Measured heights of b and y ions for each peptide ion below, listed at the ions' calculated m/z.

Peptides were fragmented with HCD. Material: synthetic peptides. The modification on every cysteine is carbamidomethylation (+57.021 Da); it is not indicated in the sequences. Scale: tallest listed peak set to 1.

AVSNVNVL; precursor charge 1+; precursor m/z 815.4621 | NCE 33
171.113 / 0.520 b2
231.170 / 0.060 y2
258.145 / 0.180 b3
345.213 / 0.070 y3
372.188 / 0.830 b4
471.256 / 1.000 b5
585.299 / 0.420 b6
684.367 / 0.380 b7

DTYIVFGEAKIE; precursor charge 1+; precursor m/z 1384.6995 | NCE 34
217.082 / 0.050 b2
261.145 / 0.060 y2
380.145 / 0.890 b3
389.239 / 0.240 y3
460.277 / 0.210 y4
493.229 / 1.000 b4
589.319 / 0.060 y5
592.298 / 0.480 b5
646.341 / 0.360 y6
739.366 / 0.120 b6
793.409 / 0.240 y7
796.388 / 0.110 b7
892.477 / 0.130 y8
925.430 / 0.110 b8
996.467 / 0.080 b9
1005.562 / 0.020 y9
1124.562 / 0.020 b10
1237.646 / 0.240 b11

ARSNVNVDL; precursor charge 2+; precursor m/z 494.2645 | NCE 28
132.102 / 0.320 y1
228.146 / 0.030 b2
247.129 / 0.660 y2
264.648 / 0.030 b5^2
321.670 / 0.240 b6^2
346.197 / 0.050 y3
371.204 / 0.140 b7^2
428.717 / 0.020 b8^2
429.220 / 0.160 b4
460.240 / 0.020 y4
528.289 / 0.400 b5
642.332 / 1.000 b6
741.400 / 0.800 b7
856.427 / 0.690 b8

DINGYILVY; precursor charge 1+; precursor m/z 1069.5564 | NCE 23
507.318 / 0.060 y4
563.246 / 0.410 b5
676.330 / 0.610 b6
789.414 / 1.000 b7
888.483 / 0.960 b8